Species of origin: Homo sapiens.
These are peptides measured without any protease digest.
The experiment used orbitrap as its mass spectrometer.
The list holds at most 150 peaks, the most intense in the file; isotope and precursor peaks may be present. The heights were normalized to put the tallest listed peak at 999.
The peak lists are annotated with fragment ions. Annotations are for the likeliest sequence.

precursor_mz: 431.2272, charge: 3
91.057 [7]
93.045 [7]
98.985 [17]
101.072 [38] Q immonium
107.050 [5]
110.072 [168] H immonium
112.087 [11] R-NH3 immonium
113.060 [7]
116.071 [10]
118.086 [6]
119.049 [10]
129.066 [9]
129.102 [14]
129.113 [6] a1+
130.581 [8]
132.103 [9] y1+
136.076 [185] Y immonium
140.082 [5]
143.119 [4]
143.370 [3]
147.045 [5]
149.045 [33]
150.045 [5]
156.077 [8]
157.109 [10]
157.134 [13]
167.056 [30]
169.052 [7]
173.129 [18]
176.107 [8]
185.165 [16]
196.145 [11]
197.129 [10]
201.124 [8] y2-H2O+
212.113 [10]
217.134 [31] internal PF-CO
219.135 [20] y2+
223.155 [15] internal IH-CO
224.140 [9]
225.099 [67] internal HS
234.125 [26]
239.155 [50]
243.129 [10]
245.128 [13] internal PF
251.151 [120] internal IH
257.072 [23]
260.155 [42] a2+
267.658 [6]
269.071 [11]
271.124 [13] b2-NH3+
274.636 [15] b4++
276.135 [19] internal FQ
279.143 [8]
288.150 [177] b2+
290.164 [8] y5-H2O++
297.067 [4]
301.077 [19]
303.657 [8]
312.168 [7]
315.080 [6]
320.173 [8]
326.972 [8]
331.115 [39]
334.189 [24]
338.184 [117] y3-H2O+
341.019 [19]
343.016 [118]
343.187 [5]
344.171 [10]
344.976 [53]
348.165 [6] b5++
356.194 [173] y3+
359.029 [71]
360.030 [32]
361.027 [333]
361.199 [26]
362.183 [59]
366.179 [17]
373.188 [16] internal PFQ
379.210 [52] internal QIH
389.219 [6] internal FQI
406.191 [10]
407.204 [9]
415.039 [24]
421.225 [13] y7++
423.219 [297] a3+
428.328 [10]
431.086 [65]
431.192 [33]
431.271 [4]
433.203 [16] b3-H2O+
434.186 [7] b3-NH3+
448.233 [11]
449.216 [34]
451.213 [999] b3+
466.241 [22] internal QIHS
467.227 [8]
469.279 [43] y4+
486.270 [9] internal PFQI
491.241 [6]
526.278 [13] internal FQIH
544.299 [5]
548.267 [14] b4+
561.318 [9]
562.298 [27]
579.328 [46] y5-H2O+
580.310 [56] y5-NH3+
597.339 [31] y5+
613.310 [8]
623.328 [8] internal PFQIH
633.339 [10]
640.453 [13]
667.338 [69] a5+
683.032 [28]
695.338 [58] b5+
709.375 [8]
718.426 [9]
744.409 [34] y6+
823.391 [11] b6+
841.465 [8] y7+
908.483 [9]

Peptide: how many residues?
10 residues in total.

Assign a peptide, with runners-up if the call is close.
RMYPFQIHSI
Certainty: firm, 99%
Alternatives: none

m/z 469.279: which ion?
That's y4+ at m/z 469.279, in other words the last 4 residues (IHSI), charge 1+.